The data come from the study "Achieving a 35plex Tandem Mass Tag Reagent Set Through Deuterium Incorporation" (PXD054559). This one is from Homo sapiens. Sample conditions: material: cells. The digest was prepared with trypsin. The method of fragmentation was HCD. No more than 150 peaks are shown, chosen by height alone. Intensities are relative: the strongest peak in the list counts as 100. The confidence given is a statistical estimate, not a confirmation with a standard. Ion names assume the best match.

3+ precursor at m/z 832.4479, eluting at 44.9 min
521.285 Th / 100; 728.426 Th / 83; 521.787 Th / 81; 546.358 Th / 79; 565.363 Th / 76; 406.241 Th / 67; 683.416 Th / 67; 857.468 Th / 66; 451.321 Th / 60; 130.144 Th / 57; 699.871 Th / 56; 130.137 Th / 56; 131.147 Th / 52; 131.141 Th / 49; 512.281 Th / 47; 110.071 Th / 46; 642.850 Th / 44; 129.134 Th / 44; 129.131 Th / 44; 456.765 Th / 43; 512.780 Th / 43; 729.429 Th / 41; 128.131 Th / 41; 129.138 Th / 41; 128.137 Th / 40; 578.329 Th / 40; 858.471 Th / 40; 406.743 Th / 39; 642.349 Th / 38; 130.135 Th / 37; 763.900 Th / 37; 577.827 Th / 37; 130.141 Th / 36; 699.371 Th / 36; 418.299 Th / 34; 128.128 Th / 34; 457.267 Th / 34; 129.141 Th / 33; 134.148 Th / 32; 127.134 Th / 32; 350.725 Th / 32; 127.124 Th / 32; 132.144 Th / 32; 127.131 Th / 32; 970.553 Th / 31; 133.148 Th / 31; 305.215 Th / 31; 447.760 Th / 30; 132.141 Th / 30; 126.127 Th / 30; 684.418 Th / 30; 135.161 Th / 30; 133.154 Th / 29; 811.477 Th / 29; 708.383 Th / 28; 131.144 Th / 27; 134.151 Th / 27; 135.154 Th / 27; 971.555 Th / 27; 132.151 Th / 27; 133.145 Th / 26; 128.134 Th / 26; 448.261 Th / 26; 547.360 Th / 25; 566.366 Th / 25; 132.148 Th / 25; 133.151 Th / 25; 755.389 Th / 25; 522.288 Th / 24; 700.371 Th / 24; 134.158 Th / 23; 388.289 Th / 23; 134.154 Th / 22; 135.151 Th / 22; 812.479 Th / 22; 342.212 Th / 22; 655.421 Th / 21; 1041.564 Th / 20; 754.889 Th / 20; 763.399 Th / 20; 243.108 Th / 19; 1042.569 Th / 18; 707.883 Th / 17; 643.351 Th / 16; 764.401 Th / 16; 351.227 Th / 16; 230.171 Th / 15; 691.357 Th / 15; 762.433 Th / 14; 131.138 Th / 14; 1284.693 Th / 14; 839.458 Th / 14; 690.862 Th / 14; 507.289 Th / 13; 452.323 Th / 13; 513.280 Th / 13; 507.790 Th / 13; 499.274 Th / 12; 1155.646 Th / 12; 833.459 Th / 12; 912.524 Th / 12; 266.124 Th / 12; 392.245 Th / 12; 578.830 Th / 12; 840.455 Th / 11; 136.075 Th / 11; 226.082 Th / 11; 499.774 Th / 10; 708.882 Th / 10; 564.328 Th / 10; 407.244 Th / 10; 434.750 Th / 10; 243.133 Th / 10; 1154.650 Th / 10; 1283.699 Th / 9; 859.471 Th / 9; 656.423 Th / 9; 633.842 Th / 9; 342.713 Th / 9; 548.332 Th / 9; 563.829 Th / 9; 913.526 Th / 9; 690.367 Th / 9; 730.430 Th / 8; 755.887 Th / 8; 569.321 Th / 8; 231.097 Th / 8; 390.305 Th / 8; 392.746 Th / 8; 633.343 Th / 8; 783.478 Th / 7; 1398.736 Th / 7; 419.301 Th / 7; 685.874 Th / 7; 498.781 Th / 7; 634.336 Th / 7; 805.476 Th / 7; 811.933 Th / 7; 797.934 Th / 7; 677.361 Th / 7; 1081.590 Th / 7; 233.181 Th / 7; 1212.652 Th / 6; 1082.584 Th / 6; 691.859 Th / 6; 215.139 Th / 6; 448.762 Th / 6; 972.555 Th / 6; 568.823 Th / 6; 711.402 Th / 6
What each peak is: immonium H at 110.071, tag reporter at 126.127, tag reporter at 127.124, tag reporter at 127.131, tag reporter at 127.134, tag reporter at 128.128, tag reporter at 128.131, tag reporter at 128.134, tag reporter at 128.137, tag reporter at 129.131, tag reporter at 129.134, tag reporter at 129.138, tag reporter at 129.141, tag reporter at 130.135, tag reporter at 130.137, tag reporter at 130.141, tag reporter at 130.144, tag reporter at 131.138, tag reporter at 131.141, tag reporter at 131.144, tag reporter at 131.147, tag reporter at 132.141, tag reporter at 132.144, tag reporter at 132.148, tag reporter at 132.151, tag reporter at 133.145, tag reporter at 133.148, tag reporter at 133.151, tag reporter at 133.154, tag reporter at 134.148, tag reporter at 134.151, tag reporter at 134.154, tag reporter at 134.158, tag reporter at 135.151, tag reporter at 135.154, tag reporter at 135.161, immonium Y at 136.075, int. EL-CO at 215.139, int. TE at 231.097, int. NQ at 243.108, int. EL at 243.133, int. QH at 266.124, intact tag at 305.215, b(3)++ at 342.212, b(3)++ iso1 at 342.713, a(1) at 390.305, b(4)++ at 406.241, b(4)++ iso1 at 406.743, b(4)++ iso2 at 407.244, b(1) at 418.299, b(1) iso1 at 419.301, b(5)-H2O++ at 447.760, b(5)-H2O++ iso1 at 448.261, b(5)-H2O++ iso2 at 448.762, y(1) at 451.321, y(1) iso1 at 452.323, b(5)++ at 456.765, b(5)++ iso1 at 457.267, b(6)-H2O++ at 512.281, b(6)-H2O++ iso1 at 512.780, b(6)-H2O++ iso2 at 513.280, b(6)++ at 521.285, b(6)++ iso1 at 521.787, b(6)++ iso2 at 522.288, b(2) at 546.358, b(2) iso1 at 547.360, y(2)-NH3 at 548.332, y(2) at 565.363, y(2) iso1 at 566.366, b(7)-H2O++ at 568.823, b(7)-NH3++ at 569.321, b(7)++ at 577.827, b(7)++ iso1 at 578.329, b(7)++ iso2 at 578.830, b(8)-H2O++ at 633.343, b(8)-NH3++ at 633.842, b(8)++ at 642.349, b(8)++ iso1 at 642.850, b(8)++ iso2 at 643.351, a(3) at 655.421, a(3) iso1 at 656.423, b(3) at 683.416, b(3) iso1 at 684.418, b(9)-H2O++ at 690.367, b(9)-NH3++ at 690.862, b(9)++ at 699.371, b(9)++ iso1 at 699.871, b(9)++ iso2 at 700.371, y(3)-NH3 at 711.402, y(3) at 728.426, y(3) iso1 at 729.429, y(3) iso2 at 730.430, b(10)-NH3++ at 754.889, b(10)-NH3++ iso1 at 755.389, b(10)-NH3++ iso2 at 755.887, b(10)++ at 763.399, a(4) at 783.478, b(4) at 811.477, b(4) iso1 at 812.479, y(4)-H2O at 839.458, y(4)-H2O iso1 at 840.455, y(4) at 857.468, y(4) iso1 at 858.471, y(4) iso2 at 859.471, b(5) at 912.524, b(5) iso1 at 913.526, y(5) at 970.553, y(5) iso1 at 971.555, y(5) iso2 at 972.555, b(6) at 1041.564, b(6) iso1 at 1042.569, y(6)-NH3 at 1081.590, b(7) at 1154.650, b(7) iso1 at 1155.646, y(7) at 1212.652, b(8) at 1283.699, b(8) iso1 at 1284.693
Proposed sequence: [TMTpro]-LQHQTELENQLEYNK[TMTpro] (confidence 99%)
PTMs: a TMTpro tag on the N-terminus and a TMTpro tag on K15
Chemical formula: C97[13C]14H177N25[15N]4O35
Monoisotopic mass: 2494.3313 Da
Precursor error: -3.8 ppm
Taxon: Homo sapiens
Precursor neutral mass: 2494.322 Da
Order not shown by the fragments: none